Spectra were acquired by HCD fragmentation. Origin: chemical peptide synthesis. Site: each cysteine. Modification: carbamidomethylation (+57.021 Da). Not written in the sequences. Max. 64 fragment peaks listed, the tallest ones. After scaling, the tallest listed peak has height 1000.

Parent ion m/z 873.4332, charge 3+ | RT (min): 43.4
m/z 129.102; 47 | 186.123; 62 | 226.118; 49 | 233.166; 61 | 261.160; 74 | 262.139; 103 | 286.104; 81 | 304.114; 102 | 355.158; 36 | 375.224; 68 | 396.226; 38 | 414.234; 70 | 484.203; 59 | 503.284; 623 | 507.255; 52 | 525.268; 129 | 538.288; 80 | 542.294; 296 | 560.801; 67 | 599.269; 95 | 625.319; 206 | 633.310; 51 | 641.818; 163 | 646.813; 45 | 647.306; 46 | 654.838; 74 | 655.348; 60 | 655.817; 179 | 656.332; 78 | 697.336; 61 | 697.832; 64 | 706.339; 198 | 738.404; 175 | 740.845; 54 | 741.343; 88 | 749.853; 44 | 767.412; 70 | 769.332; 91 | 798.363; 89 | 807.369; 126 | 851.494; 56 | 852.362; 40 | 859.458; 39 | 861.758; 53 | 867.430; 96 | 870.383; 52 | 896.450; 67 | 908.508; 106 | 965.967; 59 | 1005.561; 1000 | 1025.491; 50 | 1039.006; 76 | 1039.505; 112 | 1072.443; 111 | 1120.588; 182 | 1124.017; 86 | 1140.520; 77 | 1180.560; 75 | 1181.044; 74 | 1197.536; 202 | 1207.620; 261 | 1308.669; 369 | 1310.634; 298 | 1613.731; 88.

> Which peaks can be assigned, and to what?
262.139 y2 | 375.224 y3 | 538.288 y4 | 625.319 y5 | 738.404 y6 | 851.494 y7 | 908.508 y8 | 1005.561 y9 | 503.284 y9(2+) | 1120.588 y10 | 560.801 y10(2+) | 1207.620 y11 | 1308.669 y12 | 654.838 y12(2+) | 1039.006 y19(2+) | 186.123 b2 | 414.234 b4 | 542.294 b5 | 767.412 b7 | 896.450 b8 | 1025.491 b9 | 1140.520 b10 | 1197.536 b11 | 599.269 b11(2+) | 1310.634 b12 | 655.817 b12(2+) | 706.339 b13(2+) | 749.853 b14(2+) | 1613.731 b15 | 807.369 b15(2+) | 129.102 y1-18 | 396.226 b4-18 | 525.268 b5-17 | 646.813 b12-18(2+) | 647.306 b12-17(2+) | 697.336 b13-18(2+) | 697.832 b13-17(2+) | 740.845 b14-18(2+) | 741.343 b14-17(2+) | 798.363 b15-18(2+) | 867.430 parent-18(3+) | 226.118 internal QP | 286.104 internal TSD-18 | 304.114 internal TSD | 355.158 internal EQP | 484.203 internal PQEE | 1039.505 y19(2+)+i

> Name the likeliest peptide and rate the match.
GKVEQPQEEDGITSDPGLLSYIDK (99%)